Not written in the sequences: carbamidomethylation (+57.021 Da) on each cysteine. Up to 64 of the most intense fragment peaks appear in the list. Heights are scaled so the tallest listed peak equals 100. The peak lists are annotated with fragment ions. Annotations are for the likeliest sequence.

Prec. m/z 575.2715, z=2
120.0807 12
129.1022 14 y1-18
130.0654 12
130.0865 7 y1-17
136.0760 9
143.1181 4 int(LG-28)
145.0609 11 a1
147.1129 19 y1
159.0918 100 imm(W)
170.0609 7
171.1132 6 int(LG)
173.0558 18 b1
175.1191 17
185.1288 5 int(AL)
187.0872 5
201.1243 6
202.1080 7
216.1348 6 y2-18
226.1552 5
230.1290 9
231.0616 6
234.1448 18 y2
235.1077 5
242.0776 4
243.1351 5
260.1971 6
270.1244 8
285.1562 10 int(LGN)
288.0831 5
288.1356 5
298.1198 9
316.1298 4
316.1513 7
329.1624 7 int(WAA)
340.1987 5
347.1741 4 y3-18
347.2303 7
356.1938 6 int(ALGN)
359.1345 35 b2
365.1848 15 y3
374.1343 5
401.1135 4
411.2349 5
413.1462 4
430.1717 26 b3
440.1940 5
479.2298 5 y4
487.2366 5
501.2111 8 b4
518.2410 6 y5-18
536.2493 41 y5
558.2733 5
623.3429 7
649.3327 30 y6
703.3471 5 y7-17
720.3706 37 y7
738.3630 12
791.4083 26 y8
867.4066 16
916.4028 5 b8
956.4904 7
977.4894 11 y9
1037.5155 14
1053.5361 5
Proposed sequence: [+43.0058]-EWAALGNMSK
ID confidence: high
Elemental formula: C49H76N14O16S | Calculated monoisotopic mass: 1148.5284 Da | Mass error: +0.0 ppm | Share of listed intensity explained: 65% | Bonds covered: 9 of 9 | From protein: Golgi resident protein GCP60 (ACBD3, Q9H3P7) | Residues: 145-154 | Species: Homo sapiens | Order not shown by the fragments: none

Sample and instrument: Sample organism: Homo sapiens. Experimental condition: clinical group: histologically normal; time: adult; material: CD4+ T cells; extract: basic reversed-phase peptide fractionation; method: basic reversed-phase fractionation, LTQ Orbitrap Elite; fraction: 08. Peptides were generated by digestion with trypsin. Note that fragmentation was by HCD.